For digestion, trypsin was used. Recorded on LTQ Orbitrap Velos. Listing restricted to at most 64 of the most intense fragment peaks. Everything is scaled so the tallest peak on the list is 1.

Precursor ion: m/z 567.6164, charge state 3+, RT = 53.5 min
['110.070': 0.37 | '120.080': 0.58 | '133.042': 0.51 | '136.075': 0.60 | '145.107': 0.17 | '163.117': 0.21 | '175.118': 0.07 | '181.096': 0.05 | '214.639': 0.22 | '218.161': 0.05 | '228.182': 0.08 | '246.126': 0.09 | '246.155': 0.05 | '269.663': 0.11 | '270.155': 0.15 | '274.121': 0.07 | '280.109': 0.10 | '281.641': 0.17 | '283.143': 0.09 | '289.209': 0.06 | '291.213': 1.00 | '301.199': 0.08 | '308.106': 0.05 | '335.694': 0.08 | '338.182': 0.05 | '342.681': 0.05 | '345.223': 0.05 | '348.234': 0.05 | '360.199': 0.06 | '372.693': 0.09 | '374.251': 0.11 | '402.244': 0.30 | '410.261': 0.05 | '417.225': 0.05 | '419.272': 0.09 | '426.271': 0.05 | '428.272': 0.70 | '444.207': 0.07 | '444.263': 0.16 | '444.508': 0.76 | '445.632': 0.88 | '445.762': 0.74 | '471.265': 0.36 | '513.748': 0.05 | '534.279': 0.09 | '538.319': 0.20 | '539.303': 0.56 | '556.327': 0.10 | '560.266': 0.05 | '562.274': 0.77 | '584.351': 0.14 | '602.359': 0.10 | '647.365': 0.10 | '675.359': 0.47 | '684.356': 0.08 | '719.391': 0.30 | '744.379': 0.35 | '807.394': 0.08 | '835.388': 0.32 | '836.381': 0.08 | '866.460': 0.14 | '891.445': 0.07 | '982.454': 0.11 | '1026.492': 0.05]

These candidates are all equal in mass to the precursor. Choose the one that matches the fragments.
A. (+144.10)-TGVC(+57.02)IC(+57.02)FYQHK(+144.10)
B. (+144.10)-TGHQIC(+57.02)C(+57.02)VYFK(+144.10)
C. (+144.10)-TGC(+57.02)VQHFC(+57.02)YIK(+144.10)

Selected: A, (+144.10)-TGVC(+57.02)IC(+57.02)FYQHK(+144.10).

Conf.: 99%
Annotation:
110.07: Imm-H
120.08: Imm-F
133.04: Imm-C(cam)
136.08: Imm-Y
145.11: whole tag
214.64: y(2)++
218.16: a(1)
246.13: internal C(+57.02)I-CO
246.16: b(1)
270.16: y(3)-NH3++
274.12: internal C(+57.02)I
280.11: internal C(+57.02)F-CO
291.21: y(1)
308.11: internal C(+57.02)F
360.20: y(4)++
374.25: a(3)
402.24: b(3)
410.26: y(2)-H2O
428.27: y(2)
513.75: y(6)++
534.28: a(4)
538.32: y(3)-H2O
539.30: y(3)-NH3
556.33: y(3)
562.27: b(4)
647.37: a(5)
675.36: b(5)
719.39: y(4)
807.39: a(6)
835.39: b(6)
836.38: b(6) isotope
866.46: y(5)
982.45: b(7)
1026.49: y(6)